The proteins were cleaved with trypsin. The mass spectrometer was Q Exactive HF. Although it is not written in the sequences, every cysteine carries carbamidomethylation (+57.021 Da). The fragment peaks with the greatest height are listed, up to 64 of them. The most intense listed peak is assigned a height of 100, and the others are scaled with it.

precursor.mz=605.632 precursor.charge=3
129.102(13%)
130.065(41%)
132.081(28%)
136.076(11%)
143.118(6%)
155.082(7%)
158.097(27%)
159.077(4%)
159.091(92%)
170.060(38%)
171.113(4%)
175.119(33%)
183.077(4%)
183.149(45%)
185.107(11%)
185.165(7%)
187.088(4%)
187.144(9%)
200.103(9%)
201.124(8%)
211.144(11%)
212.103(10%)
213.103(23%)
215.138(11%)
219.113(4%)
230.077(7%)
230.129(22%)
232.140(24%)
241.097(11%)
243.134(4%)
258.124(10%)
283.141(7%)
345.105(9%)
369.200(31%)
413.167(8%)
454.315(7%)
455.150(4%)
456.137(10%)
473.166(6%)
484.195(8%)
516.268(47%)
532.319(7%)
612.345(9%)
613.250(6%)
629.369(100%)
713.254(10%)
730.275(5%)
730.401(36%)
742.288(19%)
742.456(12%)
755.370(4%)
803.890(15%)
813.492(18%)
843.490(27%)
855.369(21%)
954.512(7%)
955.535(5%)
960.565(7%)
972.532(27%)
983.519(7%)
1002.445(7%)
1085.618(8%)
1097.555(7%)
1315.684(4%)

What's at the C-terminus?
That is arginine (R).

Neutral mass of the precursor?
M = (m/z − 1.00728) × 3 = 1813.874 Da.

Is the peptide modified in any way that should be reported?
Negative.

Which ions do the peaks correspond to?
{"y1": 175.119, "y2": 232.140, "y3": 369.200, "y4": 516.268, "y6": 730.401, "y7": 843.490, "y8": 972.532, "y9": 1085.618, "b2": 258.124, "b6": 730.275, "y8-H2O": 954.512, "b6-NH3": 713.254, "a2": 230.129, "internal DND": 345.105, "internal QDND": 473.166, "immonium W": 159.091}

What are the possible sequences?
* WAQDNDIELTLFHGR 0.99